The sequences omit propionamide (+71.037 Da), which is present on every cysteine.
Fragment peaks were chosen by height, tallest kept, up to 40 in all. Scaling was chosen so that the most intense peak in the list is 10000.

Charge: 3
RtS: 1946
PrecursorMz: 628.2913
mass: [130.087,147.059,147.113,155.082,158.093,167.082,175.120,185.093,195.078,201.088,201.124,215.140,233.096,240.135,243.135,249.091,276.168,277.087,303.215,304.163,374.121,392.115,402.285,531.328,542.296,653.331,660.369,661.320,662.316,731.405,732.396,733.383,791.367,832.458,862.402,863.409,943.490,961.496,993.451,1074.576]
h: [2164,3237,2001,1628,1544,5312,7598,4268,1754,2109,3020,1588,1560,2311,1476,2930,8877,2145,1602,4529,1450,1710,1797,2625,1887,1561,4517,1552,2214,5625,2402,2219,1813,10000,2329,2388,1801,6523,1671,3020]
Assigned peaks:
y1 +R	175.120
y2 +K	303.215
y3 +V	402.285
y4 +E	531.328
y5 +E	660.369
y6 +A	731.405
y7 +T	832.458
y8 +E	961.496
y9 +L	1074.576
y11++ +GC	653.331
b2 +M[+15.9949]E	277.087
b3 +D	392.115
y1-NH3	158.093
y8-H2O	943.490
a2	249.091
internal AE	201.088
internal LE-CO	215.140
internal LE	243.135
Putative peptide: M[+15.9949]EDSVGCLETAEEVKR - 99%
Modified residues: oxidation on M1; Molecular formula: C75H127N21O31S2; Source protein: Myosin-9 (MYH9, P35579); Position in protein: 1373-1388; Precursor neutral mass: 1881.852 Da; Residues whose order the peaks leave open: M1-E2, S4-V5, G6-C7

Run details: Taxon: Homo sapiens. The sample: material: primary hepatic stellate cells; treatment: recombinant His-tagged TSG-6; time: 2 h; extract: anti-His tag co-immunoprecipitation. The digestion used trypsin. Recorded with HCD fragmentation (instrument: Orbitrap Fusion).